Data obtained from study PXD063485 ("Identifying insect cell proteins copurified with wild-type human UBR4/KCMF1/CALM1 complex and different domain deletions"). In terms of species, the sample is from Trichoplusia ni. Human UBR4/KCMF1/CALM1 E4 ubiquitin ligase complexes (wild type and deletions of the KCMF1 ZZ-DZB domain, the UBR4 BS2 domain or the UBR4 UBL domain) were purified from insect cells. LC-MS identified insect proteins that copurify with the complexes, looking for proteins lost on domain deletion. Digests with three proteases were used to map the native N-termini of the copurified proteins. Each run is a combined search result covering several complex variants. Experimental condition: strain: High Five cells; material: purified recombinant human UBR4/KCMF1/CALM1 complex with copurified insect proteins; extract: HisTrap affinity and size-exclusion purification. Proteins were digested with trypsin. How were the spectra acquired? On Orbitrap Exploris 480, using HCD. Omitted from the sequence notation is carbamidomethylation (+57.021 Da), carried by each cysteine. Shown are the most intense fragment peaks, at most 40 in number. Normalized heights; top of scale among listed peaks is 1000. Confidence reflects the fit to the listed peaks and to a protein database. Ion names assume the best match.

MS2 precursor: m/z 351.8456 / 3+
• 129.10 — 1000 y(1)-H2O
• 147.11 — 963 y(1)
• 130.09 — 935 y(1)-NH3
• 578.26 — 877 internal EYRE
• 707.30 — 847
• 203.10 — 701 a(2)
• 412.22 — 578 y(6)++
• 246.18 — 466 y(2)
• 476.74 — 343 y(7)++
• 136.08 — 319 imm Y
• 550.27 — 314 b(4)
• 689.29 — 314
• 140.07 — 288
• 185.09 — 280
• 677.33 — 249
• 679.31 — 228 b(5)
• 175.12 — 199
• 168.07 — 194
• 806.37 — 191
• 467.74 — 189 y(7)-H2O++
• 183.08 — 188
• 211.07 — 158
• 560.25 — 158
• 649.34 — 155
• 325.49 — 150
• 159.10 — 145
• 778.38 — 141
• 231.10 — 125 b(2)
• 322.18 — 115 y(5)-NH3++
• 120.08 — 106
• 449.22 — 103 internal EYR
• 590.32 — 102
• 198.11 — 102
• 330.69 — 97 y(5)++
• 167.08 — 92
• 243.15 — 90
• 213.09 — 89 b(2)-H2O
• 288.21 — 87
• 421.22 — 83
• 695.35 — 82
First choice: TEYREEVK
Estimated probability: 99%
Formula: C45H72N12O17
Theoretical neutral mass: 1052.5138 Da
Mass error: +1.1 ppm
Matched intensity: 63%
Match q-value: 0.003
Organism: Trichoplusia ni